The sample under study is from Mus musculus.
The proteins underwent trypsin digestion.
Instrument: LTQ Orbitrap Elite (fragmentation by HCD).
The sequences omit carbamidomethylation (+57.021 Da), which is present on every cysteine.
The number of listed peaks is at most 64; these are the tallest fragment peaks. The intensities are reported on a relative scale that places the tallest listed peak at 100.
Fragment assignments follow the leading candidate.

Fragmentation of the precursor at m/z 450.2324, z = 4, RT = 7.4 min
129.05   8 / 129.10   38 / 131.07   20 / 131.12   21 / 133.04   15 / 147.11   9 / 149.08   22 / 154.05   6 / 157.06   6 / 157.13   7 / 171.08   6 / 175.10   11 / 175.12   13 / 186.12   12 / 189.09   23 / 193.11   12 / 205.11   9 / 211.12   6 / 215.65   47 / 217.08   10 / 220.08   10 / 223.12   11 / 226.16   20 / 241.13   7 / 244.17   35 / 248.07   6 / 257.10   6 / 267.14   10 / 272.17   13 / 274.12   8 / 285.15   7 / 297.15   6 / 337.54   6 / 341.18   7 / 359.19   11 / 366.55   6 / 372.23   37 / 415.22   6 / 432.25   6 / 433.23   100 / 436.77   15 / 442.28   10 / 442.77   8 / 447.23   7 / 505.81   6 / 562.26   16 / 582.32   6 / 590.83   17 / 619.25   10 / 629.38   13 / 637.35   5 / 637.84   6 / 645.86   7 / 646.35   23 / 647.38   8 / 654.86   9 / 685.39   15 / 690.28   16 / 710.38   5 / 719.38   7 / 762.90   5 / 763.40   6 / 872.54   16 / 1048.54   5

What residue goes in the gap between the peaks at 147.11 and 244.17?
Between the peaks lies a gap of 97.06, matching proline (P), for which the residue mass is 97.05.

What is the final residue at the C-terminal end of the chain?
K, that is, lysine.

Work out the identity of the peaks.
147.11 → y1 +K
244.17 → y2 +P
647.38 → y5 +FQK
872.54 → y7 +PK
436.77 → y7^2
590.83 → y10^2 +GNH
654.86 → y11^2 +Q
719.38 → y12^2 +E
762.90 → y13^2 +S
274.12 → b2 +LC
129.10 → y1-18
226.16 → y2-18
582.32 → y10-17^2
646.35 → y11-17^2
710.38 → y12-18^2
133.04 → imm(C(cam))
763.40 → y13^2 isotope

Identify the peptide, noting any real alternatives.
LCSEQGNHPKFQKPK (confidence 99%)

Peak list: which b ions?
b2.